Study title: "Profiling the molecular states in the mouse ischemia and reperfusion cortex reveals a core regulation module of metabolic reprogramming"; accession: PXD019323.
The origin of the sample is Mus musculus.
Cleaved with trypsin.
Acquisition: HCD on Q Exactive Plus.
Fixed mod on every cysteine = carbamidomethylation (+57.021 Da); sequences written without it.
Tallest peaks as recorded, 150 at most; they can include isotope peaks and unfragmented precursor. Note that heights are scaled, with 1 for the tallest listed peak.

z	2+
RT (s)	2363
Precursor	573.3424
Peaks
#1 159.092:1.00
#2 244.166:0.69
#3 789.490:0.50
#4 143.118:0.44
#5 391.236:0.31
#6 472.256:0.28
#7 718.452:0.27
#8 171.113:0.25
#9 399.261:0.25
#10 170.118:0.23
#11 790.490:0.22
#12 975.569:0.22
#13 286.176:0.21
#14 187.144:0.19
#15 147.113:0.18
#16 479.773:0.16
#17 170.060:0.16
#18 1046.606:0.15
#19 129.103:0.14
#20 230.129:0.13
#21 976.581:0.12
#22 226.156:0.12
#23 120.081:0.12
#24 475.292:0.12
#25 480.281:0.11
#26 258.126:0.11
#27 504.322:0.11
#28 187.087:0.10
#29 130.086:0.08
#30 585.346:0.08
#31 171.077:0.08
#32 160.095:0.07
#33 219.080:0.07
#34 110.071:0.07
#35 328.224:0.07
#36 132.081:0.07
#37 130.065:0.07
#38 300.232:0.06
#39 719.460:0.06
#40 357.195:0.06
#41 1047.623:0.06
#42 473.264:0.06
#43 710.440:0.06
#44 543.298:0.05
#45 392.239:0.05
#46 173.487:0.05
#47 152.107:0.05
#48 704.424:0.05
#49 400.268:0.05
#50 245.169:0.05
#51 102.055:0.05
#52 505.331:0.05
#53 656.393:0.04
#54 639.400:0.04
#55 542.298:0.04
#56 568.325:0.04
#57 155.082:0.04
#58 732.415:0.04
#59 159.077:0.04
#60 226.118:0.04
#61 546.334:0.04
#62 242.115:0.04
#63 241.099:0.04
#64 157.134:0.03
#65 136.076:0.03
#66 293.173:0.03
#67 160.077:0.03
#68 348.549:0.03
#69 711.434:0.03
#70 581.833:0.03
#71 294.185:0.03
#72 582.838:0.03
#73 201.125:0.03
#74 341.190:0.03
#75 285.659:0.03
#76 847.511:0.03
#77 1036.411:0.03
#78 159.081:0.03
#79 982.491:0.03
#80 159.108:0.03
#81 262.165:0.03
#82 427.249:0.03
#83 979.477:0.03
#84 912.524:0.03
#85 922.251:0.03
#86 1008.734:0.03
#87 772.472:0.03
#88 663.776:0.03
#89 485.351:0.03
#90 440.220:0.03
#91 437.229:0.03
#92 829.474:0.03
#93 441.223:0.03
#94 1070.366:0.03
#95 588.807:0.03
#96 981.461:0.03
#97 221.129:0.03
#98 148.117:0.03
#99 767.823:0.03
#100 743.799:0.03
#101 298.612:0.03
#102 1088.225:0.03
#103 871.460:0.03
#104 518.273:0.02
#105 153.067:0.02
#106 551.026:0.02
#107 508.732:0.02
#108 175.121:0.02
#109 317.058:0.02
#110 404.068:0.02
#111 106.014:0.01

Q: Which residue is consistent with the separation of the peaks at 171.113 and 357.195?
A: The observed gap, 186.082, agrees with the residue mass of tryptophan (W), 186.079.

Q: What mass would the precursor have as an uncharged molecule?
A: Taking the proton mass 1.00728 off the m/z and then multiplying by 2 gives 1144.670 Da.

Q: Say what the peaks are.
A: 147.113 = y1 | 244.166 = y2 | 391.236 = y3 | 504.322 = y4 | 718.452 = y5 | 789.490 = y6 | 975.569 = y7 | 1046.606 = y8 | 171.113 = b2 | 357.195 = b3 | 129.103 = y1-H2O | 130.086 = y1-NH3 | 226.156 = y2-H2O | 479.773 = y7-NH3²⁺ | 143.118 = a2 | 230.129 = internal AW-CO | 258.126 = internal AW | 286.176 = internal AK(hib) | 300.232 = internal K(hib)L-CO | 328.224 = internal K(hib)L | 399.261 = internal AK(hib)L | 472.256 = internal WAK(hib) | 475.292 = internal K(hib)LF | 543.298 = internal AWAK(hib) | 546.334 = internal AK(hib)LF | 120.081 = imm F | 159.092 = imm W | 148.117 = y1 13C | 160.095 = imm W 13C | 245.169 = y2 13C | 392.239 = y3 13C | 400.268 = internal AK(hib)L 13C | 719.460 = y5 13C | 790.490 = y6 13C | 976.581 = y7 13C

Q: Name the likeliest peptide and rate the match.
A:
1. VAWAK(hib)LFPK | strong, 90%

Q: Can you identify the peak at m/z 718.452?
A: The m/z 718.452 peak is y5, meaning the last 5 residues (KLFPK), charge 1+.

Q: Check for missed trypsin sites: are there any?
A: No site was missed.

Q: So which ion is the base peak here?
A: The ion imm W accounts for m/z 159.092: the immonium ion of tryptophan.

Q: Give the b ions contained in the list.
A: b2 and b3.